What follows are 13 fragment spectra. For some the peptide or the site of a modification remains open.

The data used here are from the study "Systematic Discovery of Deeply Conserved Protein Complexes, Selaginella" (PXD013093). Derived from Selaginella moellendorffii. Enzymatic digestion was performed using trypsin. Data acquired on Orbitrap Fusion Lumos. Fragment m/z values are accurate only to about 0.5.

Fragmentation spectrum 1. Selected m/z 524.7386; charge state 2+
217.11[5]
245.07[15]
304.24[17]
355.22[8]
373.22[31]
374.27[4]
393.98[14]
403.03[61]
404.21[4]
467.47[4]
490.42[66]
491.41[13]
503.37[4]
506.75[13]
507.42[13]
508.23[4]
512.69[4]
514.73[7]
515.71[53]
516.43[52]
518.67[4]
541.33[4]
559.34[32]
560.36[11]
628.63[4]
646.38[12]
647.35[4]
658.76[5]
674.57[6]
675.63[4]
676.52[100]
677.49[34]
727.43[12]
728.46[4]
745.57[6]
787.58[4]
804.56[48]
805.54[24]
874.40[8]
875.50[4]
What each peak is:
| m/z | ion |
|---|---|
| 304.24 | y2+ +ER |
| 490.42 | y4+ +SV |
| 676.52 | y5+ +W |
| 804.56 | y6+ +Q |
| 403.03 | y6++ |
| 467.47 | y7++ +E |
| 245.07 | b2+ +DE |
| 373.22 | b3+ +Q |
| 559.34 | b4+ +W |
| 646.38 | b5+ +S |
| 745.57 | b6+ +V |
| 874.40 | b7+ +E |
| 787.58 | y6-NH3+ |
| 393.98 | y6-H2O++ |
| 355.22 | b3-H2O+ |
| 541.33 | b4-H2O+ |
| 727.43 | b6-H2O+ |
| 217.11 | a2+ |
| 515.71 | precursor-H2O++ |
| 374.27 | b3+ isotope |
| 491.41 | y4+ isotope |
| 560.36 | b4+ isotope |
| 647.35 | b5+ isotope |
| 677.49 | y5+ isotope |
| 805.54 | y6+ isotope |
| 875.50 | b7+ isotope |
Putative peptide: DEQWSVER, probability 0.99
Monoisotopic mass: 1047.4621 Da | Stretches of unproven order: none

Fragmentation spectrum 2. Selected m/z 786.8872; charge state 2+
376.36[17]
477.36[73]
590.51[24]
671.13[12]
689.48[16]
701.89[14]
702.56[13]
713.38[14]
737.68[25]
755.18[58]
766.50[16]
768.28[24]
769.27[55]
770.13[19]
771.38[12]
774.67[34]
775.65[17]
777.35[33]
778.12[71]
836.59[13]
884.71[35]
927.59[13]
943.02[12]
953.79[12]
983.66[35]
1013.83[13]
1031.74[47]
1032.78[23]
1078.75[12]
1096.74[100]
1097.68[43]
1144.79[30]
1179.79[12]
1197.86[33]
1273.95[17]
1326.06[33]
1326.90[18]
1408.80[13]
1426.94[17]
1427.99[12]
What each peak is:
| m/z | ion |
|---|---|
| 376.36 | y3+ +QTK |
| 477.36 | y4+ +T |
| 590.51 | y5+ +L |
| 737.68 | y6+ +F |
| 884.71 | y7+ +M(ox) |
| 1031.74 | y8+ +M(ox) |
| 1144.79 | y9+ +L |
| 1273.95 | y10+ +E |
| 689.48 | b6+ |
| 836.59 | b7+ +M(ox) |
| 983.66 | b8+ +F |
| 1096.74 | b9+ +L |
| 1197.86 | b10+ +T |
| 1326.06 | b11+ +Q |
| 1426.94 | b12+ +T |
| 1013.83 | y8-H2O+ |
| 1078.75 | b9-H2O+ |
| 1179.79 | b10-H2O+ |
| 1408.80 | b12-H2O+ |
| 778.12 | precursor-H2O++ |
| 1032.78 | y8+ isotope |
| 1097.68 | b9+ isotope |
| 1326.90 | b11+ isotope |
| 1427.99 | b12+ isotope |
Putative peptide: GLEELM(ox)M(ox)FLTQTK, probability 0.99
Monoisotopic mass: 1571.7575 Da | Stretches of unproven order: G1-E3

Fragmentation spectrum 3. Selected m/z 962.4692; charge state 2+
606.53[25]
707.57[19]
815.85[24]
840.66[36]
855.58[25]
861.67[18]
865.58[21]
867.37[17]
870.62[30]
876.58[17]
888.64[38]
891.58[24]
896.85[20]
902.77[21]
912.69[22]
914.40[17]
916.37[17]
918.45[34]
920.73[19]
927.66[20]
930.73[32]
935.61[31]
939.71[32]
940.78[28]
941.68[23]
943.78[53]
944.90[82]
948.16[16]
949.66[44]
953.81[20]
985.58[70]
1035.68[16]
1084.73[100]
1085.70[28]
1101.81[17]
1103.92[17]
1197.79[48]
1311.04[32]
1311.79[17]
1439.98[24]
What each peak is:
| m/z | ion |
|---|---|
| 606.53 | y5+ |
| 707.57 | y6+ +T |
| 870.62 | y7+ +Y |
| 985.58 | y8+ +D |
| 1084.73 | y9+ +V |
| 1197.79 | y10+ +I |
| 1311.04 | y11+ +L |
| 1439.98 | y12+ +E |
| 840.66 | b9+ |
| 939.71 | b10+ +V |
| 953.81 | precursor-H2O++ |
| 1085.70 | y9+ isotope |
Putative peptide: VGEAGAELIVDYTSENTR, probability 0.99
Monoisotopic mass: 1922.9222 Da | Stretches of unproven order: V1-A6, S14-R18

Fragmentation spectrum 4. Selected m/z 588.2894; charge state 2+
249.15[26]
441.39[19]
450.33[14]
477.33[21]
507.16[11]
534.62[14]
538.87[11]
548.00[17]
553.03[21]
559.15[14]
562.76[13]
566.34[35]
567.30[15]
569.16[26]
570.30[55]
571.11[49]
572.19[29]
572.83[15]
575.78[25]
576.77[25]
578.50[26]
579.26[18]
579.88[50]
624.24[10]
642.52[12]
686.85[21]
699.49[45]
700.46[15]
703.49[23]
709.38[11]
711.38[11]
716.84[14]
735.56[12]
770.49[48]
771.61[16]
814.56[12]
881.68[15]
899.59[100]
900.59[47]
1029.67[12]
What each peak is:
| m/z | ion |
|---|---|
| 642.52 | y6+ |
| 699.49 | y7+ +G |
| 770.49 | y8+ +A |
| 899.59 | y9+ +E |
| 450.33 | y9++ |
| 507.16 | y10++ +I |
| 477.33 | b4+ |
| 1029.67 | b10+ |
| 249.15 | a2+ |
| 700.46 | y7+ isotope |
| 771.61 | y8+ isotope |
| 900.59 | y9+ isotope |
Putative peptide: YIEAGASEHAK, probability 0.99
Monoisotopic mass: 1174.5619 Da | Stretches of unproven order: A6-A10

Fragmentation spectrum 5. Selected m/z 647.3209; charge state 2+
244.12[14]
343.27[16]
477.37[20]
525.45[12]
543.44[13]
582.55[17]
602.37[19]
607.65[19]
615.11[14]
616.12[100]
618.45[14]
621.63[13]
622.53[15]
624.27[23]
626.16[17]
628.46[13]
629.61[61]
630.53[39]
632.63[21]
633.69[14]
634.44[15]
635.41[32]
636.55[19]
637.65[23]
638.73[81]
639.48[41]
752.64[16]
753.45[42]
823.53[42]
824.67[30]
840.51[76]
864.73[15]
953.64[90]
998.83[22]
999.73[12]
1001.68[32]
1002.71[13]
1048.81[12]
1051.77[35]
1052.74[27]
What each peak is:
| m/z | ion |
|---|---|
| 624.27 | y5+ |
| 752.64 | y6+ +Q |
| 823.53 | y7+ +A |
| 1051.77 | y9+ +DI |
| 477.37 | y4-H2O+ |
| 638.73 | precursor-H2O++ |
| 1052.74 | y9+ isotope |
Putative peptide: IEDIAQEQYGK, probability 0.90
Monoisotopic mass: 1292.6248 Da | Stretches of unproven order: I1-E2, D3-I4, E7-K11

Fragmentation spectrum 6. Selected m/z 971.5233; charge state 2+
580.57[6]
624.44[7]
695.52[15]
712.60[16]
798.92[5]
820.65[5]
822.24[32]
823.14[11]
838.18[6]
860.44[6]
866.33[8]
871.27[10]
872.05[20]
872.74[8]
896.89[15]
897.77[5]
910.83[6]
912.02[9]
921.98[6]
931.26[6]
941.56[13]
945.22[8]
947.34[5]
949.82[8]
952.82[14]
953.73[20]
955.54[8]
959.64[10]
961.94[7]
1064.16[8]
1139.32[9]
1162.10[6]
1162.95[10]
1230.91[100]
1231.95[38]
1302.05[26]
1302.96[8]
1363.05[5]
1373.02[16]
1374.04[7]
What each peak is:
| m/z | ion |
|---|---|
| 580.57 | y4+ |
| 1230.91 | y10+ |
| 1302.05 | y11+ +A |
| 1373.02 | y12+ +A |
| 712.60 | b8+ |
| 1363.05 | b14+ |
| 624.44 | b7-NH3+ |
| 695.52 | b8-NH3+ |
| 1231.95 | y10+ isotope |
| 1302.96 | y11+ isotope |
| 1374.04 | y12+ isotope |
Putative peptide: GVVENAAAPAQQIIELYR, probability 0.60; else anything else, probability 0.40

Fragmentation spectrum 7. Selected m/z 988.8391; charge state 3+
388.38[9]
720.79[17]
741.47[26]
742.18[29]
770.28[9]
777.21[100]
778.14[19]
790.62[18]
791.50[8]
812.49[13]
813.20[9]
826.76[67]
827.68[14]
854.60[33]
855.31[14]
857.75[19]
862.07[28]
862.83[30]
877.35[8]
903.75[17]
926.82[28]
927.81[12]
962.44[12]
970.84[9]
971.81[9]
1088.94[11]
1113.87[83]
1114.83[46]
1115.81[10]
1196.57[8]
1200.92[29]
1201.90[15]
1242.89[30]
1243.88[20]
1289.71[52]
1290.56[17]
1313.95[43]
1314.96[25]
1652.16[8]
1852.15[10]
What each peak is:
| m/z | ion |
|---|---|
| 388.38 | y4+ |
| 790.62 | y7+ +TDW |
| 903.75 | y8+ +L |
| 1113.87 | y10+ +PL |
| 1242.89 | y11+ +E |
| 1313.95 | y12+ +A |
| 741.47 | b14++ |
| 777.21 | b15++ +A |
| 1652.16 | b16+ +V |
| 862.07 | b17++ +A |
| 1852.15 | b18+ +E |
| 926.82 | b18++ |
| 1196.57 | b23++ |
| 826.76 | b9+ or b16++ |
| 791.50 | y7+ isotope |
| 1114.83 | y10+ isotope |
| 1243.88 | y11+ isotope |
| 1314.96 | y12+ isotope |
Putative peptide: IVLAASGVDHEELM(ox)AVAEPLLTDWPSGK, probability 0.90
Monoisotopic mass: 2963.4950 Da | Stretches of unproven order: I1-M14, P19-L20, T22-D23, P25-K28

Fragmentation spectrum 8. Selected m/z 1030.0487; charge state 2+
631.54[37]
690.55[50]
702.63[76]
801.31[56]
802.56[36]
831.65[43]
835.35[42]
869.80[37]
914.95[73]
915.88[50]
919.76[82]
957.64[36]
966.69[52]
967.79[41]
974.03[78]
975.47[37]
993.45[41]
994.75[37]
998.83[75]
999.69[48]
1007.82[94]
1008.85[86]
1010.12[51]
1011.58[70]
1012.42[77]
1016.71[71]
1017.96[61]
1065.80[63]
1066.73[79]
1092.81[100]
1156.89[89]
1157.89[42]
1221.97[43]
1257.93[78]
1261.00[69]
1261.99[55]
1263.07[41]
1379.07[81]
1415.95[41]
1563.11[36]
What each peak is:
| m/z | ion |
|---|---|
| 631.54 | y5+ |
| 702.63 | y6+ +A |
| 831.65 | y7+ +E |
| 1156.89 | y10+ +MPP |
| 1257.93 | y11+ +T |
| 1415.95 | y13+ +SA |
| 1563.11 | y14+ +F |
| 802.56 | b8+ |
| 1157.89 | y10+ isotope |
Putative peptide: VQVGLFSATMPPEALEITR, probability 0.90
Monoisotopic mass: 2058.0820 Da | Stretches of unproven order: V1-L5, S7-A8, M10-P12, L15-R19

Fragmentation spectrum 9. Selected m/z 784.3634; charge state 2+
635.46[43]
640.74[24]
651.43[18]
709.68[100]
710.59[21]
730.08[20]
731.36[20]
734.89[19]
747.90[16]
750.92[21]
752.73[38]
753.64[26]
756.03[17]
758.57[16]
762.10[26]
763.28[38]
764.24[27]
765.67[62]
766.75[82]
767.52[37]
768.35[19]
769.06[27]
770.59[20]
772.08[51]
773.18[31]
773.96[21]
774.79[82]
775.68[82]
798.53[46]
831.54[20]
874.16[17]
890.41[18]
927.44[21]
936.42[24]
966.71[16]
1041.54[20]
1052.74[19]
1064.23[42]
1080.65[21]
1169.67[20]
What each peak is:
| m/z | ion |
|---|---|
| 635.46 | y5+ |
| 798.53 | y6+ +Y |
| 927.44 | y7+ +E |
| 1041.54 | y8+ +N |
| 1169.67 | y9+ +Q |
| 770.59 | b7+ |
Putative peptide: VGLEQNEYGM(ox)QQR, probability 0.99
Monoisotopic mass: 1566.7097 Da | Stretches of unproven order: V1-E4, G9-R13

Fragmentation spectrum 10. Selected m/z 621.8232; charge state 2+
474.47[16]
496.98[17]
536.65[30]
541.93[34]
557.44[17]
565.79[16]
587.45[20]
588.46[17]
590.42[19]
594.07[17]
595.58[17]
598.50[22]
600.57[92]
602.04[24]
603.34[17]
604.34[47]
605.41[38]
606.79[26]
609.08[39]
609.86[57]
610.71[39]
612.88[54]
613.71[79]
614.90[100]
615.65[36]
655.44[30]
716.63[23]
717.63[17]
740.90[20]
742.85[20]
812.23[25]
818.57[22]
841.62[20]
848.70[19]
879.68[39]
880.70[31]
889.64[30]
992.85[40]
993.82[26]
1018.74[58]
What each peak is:
| m/z | ion |
|---|---|
| 474.47 | y4+ |
| 587.45 | y5+ +L |
| 716.63 | y6+ +E |
| 879.68 | y7+ +Y |
| 992.85 | y8+ +L |
| 496.98 | y8++ |
| 612.88 | precursor-H2O++ |
| 993.82 | y8+ isotope |
Putative peptide: SYLYELIDAR, probability 0.99
Monoisotopic mass: 1241.6292 Da | Stretches of unproven order: S1-Y2, I7-R10

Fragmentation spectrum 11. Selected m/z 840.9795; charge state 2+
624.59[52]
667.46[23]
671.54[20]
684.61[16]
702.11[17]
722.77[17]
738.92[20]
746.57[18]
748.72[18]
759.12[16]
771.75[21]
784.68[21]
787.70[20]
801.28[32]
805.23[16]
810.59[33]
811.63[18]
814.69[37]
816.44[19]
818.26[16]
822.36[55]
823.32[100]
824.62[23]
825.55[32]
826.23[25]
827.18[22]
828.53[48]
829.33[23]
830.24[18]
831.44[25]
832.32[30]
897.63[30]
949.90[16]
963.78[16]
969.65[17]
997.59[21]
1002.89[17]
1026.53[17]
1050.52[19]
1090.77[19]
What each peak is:
| m/z | ion |
|---|---|
| 624.59 | y6+ |
| 810.59 | y7+ +W |
| 897.63 | y8+ +S |
| 671.54 | b6+ |
| 784.68 | b7+ +L |
| 832.32 | precursor-H2O++ |
| 811.63 | y7+ isotope |
Putative peptide: IFSPLLLSWPSPAPR, probability 0.90
Monoisotopic mass: 1679.9399 Da | Stretches of unproven order: I1-L6, P10-R15

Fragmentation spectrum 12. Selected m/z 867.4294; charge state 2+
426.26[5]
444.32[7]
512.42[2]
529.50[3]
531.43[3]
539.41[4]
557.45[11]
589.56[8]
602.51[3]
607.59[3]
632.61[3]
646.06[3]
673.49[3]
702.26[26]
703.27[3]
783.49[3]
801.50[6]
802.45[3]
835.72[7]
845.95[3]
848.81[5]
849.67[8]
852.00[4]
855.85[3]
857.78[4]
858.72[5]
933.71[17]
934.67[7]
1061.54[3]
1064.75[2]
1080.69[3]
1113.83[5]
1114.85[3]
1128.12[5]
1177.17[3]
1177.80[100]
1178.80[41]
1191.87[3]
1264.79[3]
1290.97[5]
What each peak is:
| m/z | ion |
|---|---|
| 531.43 | y4+ |
| 602.51 | y5+ +A |
| 673.49 | y6+ +A |
| 933.71 | y8+ +PY |
| 1080.69 | y9+ +M(ox) |
| 1177.80 | y10+ +P |
| 589.56 | y10++ |
| 646.06 | y11++ +I |
| 444.32 | b5+ |
| 557.45 | b6+ +I |
| 801.50 | b8+ +PM(ox) |
| 1061.54 | b10+ +PY |
| 426.26 | b5-H2O+ |
| 539.41 | b6-H2O+ |
| 783.49 | b8-H2O+ |
| 529.50 | a6+ |
| 858.72 | precursor-H2O++ |
| 802.45 | b8+ isotope |
| 934.67 | y8+ isotope |
| 1178.80 | y10+ isotope |
Putative peptide: ISGADIPM(ox)PYAANLER, probability 0.99
Monoisotopic mass: 1732.8454 Da | Stretches of unproven order: I1-D5, P9-Y10, N13-R16

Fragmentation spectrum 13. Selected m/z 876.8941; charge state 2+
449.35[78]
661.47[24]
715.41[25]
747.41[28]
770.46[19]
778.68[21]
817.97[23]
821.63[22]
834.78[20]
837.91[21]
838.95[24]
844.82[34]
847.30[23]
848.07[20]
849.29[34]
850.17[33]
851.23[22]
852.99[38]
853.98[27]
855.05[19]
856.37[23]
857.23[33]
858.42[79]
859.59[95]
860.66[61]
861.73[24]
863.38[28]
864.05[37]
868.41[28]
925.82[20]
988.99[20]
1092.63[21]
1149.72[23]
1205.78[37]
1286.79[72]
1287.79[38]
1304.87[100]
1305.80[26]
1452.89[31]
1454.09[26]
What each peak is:
| m/z | ion |
|---|---|
| 449.35 | y4+ |
| 661.47 | y6+ +LV |
| 1149.72 | y10+ |
| 1452.89 | y13+ +SSE |
| 1092.63 | b10+ |
| 1205.78 | b11+ +L |
| 1304.87 | b12+ +V |
| 1286.79 | b12-H2O+ |
| 1287.79 | b12-H2O+ isotope |
| 1305.80 | b12+ isotope |
| 1454.09 | y13+ isotope |
Putative peptide: NSVSSEDDEELVSNKT, probability 0.90
Monoisotopic mass: 1751.7697 Da | Stretches of unproven order: N1-V3, S4-E6, D7-E10, S13-T16